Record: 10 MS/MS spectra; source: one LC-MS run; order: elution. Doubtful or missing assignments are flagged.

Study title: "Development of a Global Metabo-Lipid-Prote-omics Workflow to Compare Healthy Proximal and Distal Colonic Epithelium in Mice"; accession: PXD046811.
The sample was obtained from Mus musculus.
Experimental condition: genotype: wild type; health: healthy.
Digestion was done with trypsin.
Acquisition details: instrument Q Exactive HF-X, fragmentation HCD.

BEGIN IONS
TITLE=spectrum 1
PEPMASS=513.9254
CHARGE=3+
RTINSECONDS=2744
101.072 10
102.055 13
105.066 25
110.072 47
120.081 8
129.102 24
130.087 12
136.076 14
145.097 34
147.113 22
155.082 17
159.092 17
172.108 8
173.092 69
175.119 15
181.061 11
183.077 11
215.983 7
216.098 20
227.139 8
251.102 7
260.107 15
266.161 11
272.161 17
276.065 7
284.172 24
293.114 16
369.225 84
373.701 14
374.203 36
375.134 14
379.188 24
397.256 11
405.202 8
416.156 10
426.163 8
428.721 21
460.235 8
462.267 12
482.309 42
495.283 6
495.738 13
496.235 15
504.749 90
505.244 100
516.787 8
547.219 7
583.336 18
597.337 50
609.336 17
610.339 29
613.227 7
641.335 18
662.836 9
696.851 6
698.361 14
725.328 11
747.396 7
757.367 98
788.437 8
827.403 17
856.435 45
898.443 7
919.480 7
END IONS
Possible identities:
- SQYEIMAEK[+43.0058]NRK	40%
Measured neutral mass: 1538.754 Da
Identified fragments:
m/z 101.07: imm. Q
m/z 102.06: imm. E
m/z 129.10: y1-H2O
m/z 130.09: y1-NH3
m/z 136.08: imm. Y
m/z 147.11: y1
m/z 216.10: b2
m/z 516.79: y8 2+
m/z 662.84: y10 2+
m/z 788.44: y6
m/z 919.48: y7

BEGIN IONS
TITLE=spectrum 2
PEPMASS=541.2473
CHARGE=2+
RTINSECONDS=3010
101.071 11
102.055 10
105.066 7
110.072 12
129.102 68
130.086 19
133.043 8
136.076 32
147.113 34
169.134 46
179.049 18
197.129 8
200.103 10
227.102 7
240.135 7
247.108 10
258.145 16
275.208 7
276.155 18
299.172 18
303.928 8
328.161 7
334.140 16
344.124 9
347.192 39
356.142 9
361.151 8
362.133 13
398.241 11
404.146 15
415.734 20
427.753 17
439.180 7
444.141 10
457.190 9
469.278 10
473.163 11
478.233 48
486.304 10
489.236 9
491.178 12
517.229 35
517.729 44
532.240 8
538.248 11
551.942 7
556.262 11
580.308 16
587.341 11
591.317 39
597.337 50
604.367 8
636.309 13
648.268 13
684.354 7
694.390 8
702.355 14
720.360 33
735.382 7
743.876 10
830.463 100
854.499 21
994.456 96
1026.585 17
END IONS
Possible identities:
- SQ[-17.0265]YEIMAEK	70%
Measured neutral mass: 1080.480 Da
Identified fragments:
m/z 102.06: imm. E
m/z 129.10: y1-H2O
m/z 130.09: y1-NH3
m/z 136.08: imm. Y
m/z 147.11: y1
m/z 258.15: y2-H2O
m/z 276.16: y2
m/z 334.14: a3
m/z 344.12: b3-H2O
m/z 347.19: y3
m/z 362.13: b3
m/z 404.15: int. Q[-17.0265]YE
m/z 473.16: b4-H2O
m/z 478.23: y4
m/z 491.18: b4
m/z 517.23: int. Q[-17.0265]YEI
m/z 532.24: p-H2O 2+
m/z 591.32: y5
m/z 702.36: y6-H2O
m/z 720.36: y6
m/z 994.46: y8

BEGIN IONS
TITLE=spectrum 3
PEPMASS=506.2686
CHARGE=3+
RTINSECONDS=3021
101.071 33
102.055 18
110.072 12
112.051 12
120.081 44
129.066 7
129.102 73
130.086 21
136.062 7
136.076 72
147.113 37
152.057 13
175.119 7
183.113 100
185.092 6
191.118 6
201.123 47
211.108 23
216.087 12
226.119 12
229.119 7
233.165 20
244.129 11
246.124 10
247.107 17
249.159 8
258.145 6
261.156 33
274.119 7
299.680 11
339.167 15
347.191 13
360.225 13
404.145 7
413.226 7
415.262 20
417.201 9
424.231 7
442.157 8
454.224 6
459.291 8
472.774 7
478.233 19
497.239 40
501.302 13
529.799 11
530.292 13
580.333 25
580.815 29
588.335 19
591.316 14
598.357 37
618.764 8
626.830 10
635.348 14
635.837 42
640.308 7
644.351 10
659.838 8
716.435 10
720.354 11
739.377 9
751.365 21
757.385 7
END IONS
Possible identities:
- EVQTN[+0.9840]DLKEVVNK	95%
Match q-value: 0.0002; Measured neutral mass: 1515.784 Da
Identified fragments:
m/z 101.07: imm. Q
m/z 102.06: a1
m/z 129.10: y1-H2O
m/z 130.09: y1-NH3
m/z 147.11: y1
m/z 201.12: a2
m/z 211.11: b2-H2O
m/z 229.12: b2
m/z 244.13: y2-NH3
m/z 261.16: y2
m/z 339.17: b3-H2O
m/z 360.23: y3
m/z 415.26: y7 2+
m/z 459.29: y4
m/z 472.77: y8 2+
m/z 530.29: y9 2+
m/z 580.82: y10 2+
m/z 588.34: y5
m/z 635.84: y11-H2O 2+
m/z 716.44: y6

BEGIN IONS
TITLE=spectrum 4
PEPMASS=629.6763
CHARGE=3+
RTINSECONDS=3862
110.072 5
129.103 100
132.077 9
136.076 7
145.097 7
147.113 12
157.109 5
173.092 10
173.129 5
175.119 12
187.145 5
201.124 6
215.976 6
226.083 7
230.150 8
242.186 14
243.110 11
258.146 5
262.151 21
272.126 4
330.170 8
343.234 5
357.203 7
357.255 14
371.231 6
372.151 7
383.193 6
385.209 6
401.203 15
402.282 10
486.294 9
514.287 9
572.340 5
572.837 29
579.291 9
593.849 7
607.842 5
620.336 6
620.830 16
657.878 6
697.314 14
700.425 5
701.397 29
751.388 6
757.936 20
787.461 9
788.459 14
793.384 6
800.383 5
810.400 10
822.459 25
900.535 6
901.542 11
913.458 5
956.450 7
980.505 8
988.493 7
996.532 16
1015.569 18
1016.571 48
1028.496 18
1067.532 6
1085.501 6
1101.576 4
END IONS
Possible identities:
- NQELSQSVSSTARPLLR selected as M+1	90%
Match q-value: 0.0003; Protein match: TATA element modulatory factor (Tmf1, B9EKI3); Location: 755-771; Organism: Mus musculus; Measured neutral mass: 1886.007 Da (M+1 peak)
Identified fragments:
m/z 157.11: y1-H2O
m/z 175.12: y1
m/z 226.08: b2-NH3
m/z 243.11: b2
m/z 372.15: b3
m/z 593.85: y11 2+
m/z 657.88: y12 2+
m/z 701.40: y13 2+
m/z 757.94: y14 2+
m/z 822.46: y15 2+

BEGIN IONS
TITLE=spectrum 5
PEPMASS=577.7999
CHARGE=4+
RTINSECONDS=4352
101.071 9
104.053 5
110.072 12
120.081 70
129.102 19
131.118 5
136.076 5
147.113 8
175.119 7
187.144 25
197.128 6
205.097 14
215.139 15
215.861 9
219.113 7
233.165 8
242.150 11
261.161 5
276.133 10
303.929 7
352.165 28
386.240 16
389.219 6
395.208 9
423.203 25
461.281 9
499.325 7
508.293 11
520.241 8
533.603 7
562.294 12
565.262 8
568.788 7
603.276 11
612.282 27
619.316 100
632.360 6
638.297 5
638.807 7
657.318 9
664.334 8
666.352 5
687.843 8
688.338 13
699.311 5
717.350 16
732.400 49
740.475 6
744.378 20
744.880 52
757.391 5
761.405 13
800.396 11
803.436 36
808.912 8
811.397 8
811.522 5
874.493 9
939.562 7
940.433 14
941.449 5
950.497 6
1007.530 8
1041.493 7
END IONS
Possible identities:
- HQASADRWSPSPLIEDLKEK selected as M+1	90%
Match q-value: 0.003; Protein match: Acyl-CoA dehydrogenase family member 10 (Acad10, Q8K370); Location: 688-707; Organism: Mus musculus; Measured neutral mass: 2307.170 Da (M+1 peak)
Identified fragments:
m/z 101.07: imm. Q
m/z 110.07: imm. H
m/z 129.10: y1-H2O
m/z 147.11: y1
m/z 386.24: y3-H2O
m/z 499.33: y4-H2O
m/z 520.24: b9 2+
m/z 603.28: b11-H2O 2+
m/z 612.28: b11 2+
m/z 632.36: y5
m/z 717.35: b13 2+
m/z 744.38: y6-NH3
m/z 761.41: y6
m/z 874.49: y7

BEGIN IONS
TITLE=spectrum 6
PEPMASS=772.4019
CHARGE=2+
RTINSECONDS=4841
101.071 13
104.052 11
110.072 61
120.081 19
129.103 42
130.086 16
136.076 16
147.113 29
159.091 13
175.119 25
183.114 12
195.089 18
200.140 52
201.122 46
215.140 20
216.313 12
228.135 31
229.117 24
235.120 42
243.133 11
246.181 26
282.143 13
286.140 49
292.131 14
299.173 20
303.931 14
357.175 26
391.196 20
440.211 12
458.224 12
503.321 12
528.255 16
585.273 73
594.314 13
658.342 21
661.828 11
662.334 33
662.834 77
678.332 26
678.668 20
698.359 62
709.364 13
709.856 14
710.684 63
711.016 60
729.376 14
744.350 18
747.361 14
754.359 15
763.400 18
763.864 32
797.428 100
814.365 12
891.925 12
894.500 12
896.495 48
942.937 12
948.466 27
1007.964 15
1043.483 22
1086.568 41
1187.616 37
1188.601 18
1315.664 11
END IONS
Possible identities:
- DLGATW[+3.9949]VVLGHSER	90%
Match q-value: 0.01; Protein match: Triosephosphate isomerase (Tpi1, P17751); Location: 86-99; Organism: Mus musculus; Measured neutral mass: 1542.789 Da
Identified fragments:
m/z 110.07: imm. H
m/z 159.09: imm. W
m/z 175.12: y1
m/z 195.09: int. GH
m/z 201.12: a2
m/z 229.12: b2
m/z 286.14: b3
m/z 292.13: int. TW[+3.9949]
m/z 357.18: b4
m/z 391.20: y3
m/z 440.21: b5-H2O
m/z 458.22: b5
m/z 528.26: y4
m/z 585.27: y5
m/z 594.31: y10 2+
m/z 658.34: y12 2+
m/z 698.36: y6
m/z 747.36: b7
m/z 763.40: p-H2O 2+
m/z 797.43: y7
m/z 896.50: y8
m/z 1086.57: y9
m/z 1187.62: y10
m/z 1315.66: y12

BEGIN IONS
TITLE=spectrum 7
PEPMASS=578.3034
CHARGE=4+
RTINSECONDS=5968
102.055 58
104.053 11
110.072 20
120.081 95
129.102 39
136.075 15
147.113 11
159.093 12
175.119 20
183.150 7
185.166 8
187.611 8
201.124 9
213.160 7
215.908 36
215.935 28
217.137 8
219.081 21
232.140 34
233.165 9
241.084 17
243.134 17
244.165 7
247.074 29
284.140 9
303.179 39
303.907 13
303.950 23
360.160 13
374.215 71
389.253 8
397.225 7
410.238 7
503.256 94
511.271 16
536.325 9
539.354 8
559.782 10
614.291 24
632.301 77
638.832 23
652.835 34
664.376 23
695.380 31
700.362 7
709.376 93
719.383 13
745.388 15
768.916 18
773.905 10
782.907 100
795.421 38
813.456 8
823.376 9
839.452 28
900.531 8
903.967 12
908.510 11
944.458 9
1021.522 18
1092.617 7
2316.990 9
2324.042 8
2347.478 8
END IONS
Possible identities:
- KPSLLGGAC[+57.0215]HPWLFIEEAAGR selected as M+1	99%
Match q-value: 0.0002; Protein match: Small G protein signaling modulator 3 (Sgsm3, Q8VCZ6); Location: 578-598; Organism: Mus musculus; Measured neutral mass: 2309.184 Da (M+1 peak)
Identified fragments:
m/z 102.06: imm. E
m/z 110.07: imm. H
m/z 120.08: imm. F
m/z 159.09: imm. W
m/z 175.12: y1
m/z 187.61: y4 2+
m/z 201.12: int. SL
m/z 232.14: y2
m/z 243.13: int. IE
m/z 284.14: int. PW
m/z 303.18: y3
m/z 374.22: y4
m/z 397.23: int. PWL
m/z 503.26: y5
m/z 511.27: b10 2+
m/z 539.35: b5
m/z 614.29: y6-H2O
m/z 632.30: y6
m/z 652.84: b12 2+
m/z 700.36: b13-H2O 2+
m/z 709.38: b13 2+
m/z 745.39: y7
m/z 773.91: b14-H2O 2+
m/z 782.91: b14 2+
m/z 839.45: b15 2+
m/z 903.97: b16 2+
m/z 1021.52: b10

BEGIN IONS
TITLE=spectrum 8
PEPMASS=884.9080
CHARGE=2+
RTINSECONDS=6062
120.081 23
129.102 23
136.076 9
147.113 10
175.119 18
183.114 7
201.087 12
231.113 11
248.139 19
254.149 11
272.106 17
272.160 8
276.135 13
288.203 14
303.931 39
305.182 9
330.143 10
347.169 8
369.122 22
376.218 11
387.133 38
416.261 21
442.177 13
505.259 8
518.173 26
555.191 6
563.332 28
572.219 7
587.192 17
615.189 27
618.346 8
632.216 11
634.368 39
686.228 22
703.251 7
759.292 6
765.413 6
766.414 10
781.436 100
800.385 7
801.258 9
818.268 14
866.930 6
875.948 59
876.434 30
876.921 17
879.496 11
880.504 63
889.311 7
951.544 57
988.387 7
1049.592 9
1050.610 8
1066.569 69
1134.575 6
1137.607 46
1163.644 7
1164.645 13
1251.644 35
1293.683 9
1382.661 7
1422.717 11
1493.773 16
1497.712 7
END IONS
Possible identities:
- C[+39.9949]KDMNADAVFAFQLR	75%
Measured neutral mass: 1767.801 Da
Identified fragments:
m/z 120.08: imm. F
m/z 175.12: y1
m/z 248.14: int. FQ-CO
m/z 272.11: b2
m/z 276.14: int. FQ
m/z 288.20: y2
m/z 347.17: int. AFQ
m/z 369.12: b3-H2O
m/z 387.13: b3
m/z 416.26: y3
m/z 518.17: b4
m/z 563.33: y4
m/z 615.19: b5-NH3
m/z 632.22: b5
m/z 634.37: y5
m/z 686.23: b6-NH3
m/z 703.25: b6
m/z 781.44: y6
m/z 801.26: b7-NH3
m/z 880.50: y7
m/z 889.31: b8
m/z 951.54: y8
m/z 988.39: b9
m/z 1066.57: y9
m/z 1137.61: y10
m/z 1251.64: y11
m/z 1497.71: y13

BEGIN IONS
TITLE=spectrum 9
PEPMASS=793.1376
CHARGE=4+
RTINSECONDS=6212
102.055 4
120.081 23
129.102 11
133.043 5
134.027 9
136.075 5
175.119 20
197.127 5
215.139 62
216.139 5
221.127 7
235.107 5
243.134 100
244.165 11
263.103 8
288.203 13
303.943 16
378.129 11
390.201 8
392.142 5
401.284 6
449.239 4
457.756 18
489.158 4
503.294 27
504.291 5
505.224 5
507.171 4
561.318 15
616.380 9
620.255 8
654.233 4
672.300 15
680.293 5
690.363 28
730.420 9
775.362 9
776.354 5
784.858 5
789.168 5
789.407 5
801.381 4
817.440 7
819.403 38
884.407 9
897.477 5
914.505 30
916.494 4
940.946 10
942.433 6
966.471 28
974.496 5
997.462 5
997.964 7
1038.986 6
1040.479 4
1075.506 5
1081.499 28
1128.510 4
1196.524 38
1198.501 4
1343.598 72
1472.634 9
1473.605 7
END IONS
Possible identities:
- SKNYEFMWNPHLGYILTC[+57.0215]PSNLGTGLR selected as M+1	35%
- SKNYEFMWN[+0.9840]PHLGYILTC[+57.0215]PSNLGTGLR	20%
- SKN[+0.9840]YEFMWNPHLGYILTC[+57.0215]PSNLGTGLR	15%
Measured neutral mass: 3168.521 Da (M+1 peak)
Identified fragments, taking the likeliest candidate:
m/z 102.06: imm. E
m/z 120.08: imm. F
m/z 133.04: imm. C(cam)
m/z 136.08: imm. Y
m/z 175.12: y1
m/z 288.20: y2
m/z 449.24: y9-NH3 2+
m/z 457.76: y9 2+
m/z 503.29: y5
m/z 616.38: y6
m/z 730.42: y7
m/z 884.41: b14 2+
m/z 897.48: y9-NH3
m/z 914.51: y9
m/z 940.95: b15 2+

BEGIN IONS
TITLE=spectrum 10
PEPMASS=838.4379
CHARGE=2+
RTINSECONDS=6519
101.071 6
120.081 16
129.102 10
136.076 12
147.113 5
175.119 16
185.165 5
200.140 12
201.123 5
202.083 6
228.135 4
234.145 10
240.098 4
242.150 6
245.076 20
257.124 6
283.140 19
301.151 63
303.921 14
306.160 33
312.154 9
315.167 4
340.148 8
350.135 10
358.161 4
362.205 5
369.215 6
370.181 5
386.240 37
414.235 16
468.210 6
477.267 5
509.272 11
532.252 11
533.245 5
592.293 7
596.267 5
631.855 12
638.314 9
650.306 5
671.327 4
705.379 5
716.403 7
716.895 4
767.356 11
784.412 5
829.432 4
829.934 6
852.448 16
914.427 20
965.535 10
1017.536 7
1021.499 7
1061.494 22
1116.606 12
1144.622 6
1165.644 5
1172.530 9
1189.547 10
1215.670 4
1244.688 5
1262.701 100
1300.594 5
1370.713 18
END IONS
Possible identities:
- C[+39.9949]LIYTQILRPEMR	40%
Measured neutral mass: 1674.861 Da
Identified fragments:
m/z 101.07: imm. Q
m/z 136.08: imm. Y
m/z 175.12: y1
m/z 306.16: y2
m/z 370.18: b3
m/z 532.25: y4
m/z 533.25: b4
m/z 671.33: y5-NH3
m/z 784.41: y6-NH3
m/z 829.43: p-H2O 2+
m/z 829.93: p-H2O 2+ isotope
m/z 1144.62: b9
m/z 1370.71: b11